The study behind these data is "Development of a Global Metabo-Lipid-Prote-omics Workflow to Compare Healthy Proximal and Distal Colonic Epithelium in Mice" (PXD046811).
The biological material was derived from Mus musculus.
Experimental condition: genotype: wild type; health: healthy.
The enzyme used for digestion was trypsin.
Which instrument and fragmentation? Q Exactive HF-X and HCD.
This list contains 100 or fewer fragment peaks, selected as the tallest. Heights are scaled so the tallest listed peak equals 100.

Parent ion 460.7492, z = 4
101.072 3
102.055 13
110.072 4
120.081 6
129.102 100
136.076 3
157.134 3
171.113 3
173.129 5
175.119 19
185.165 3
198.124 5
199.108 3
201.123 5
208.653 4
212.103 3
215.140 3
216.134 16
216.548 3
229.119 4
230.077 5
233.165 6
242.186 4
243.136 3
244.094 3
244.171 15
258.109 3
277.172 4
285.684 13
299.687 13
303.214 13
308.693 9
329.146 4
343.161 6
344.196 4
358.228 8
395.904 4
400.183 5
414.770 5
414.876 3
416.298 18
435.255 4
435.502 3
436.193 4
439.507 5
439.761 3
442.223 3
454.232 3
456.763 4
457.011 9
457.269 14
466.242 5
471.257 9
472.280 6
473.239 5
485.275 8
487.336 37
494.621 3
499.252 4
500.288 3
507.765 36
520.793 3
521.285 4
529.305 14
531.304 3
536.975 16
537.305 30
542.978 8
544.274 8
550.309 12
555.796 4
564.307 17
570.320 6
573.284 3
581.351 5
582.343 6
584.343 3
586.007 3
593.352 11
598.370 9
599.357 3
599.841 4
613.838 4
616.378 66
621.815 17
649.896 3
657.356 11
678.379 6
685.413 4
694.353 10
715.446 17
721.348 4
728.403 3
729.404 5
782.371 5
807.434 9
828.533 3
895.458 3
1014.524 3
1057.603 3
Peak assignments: 175.119 = y1 +R, 466.242 = y3 +QY, 694.353 = y5 +LD, 807.434 = y6 +I, 573.284 = y9++ +NSH, 621.815 = y10++ +P, 414.876 = y10+++, 242.186 = b2 +LK, 485.275 = b4 +NE, 243.136 = b4++, 299.687 = b5++ +I, 678.379 = b6-NH3, 101.072 = Q immonium, 102.055 = E immonium, 110.072 = H immonium, 136.076 = Y immonium
Candidate sequences:
1) LKNEIPNSHILDQYR [90%]
Mods: none; Elemental formula: C81H130N24O25; Calculated monoisotopic mass: 1838.9639 Da; Precursor mass error: +2.1 ppm; Matched intensity: 14%; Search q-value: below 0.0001; Protein match: Cystathionine beta-synthase (Cbs, Q91WT9)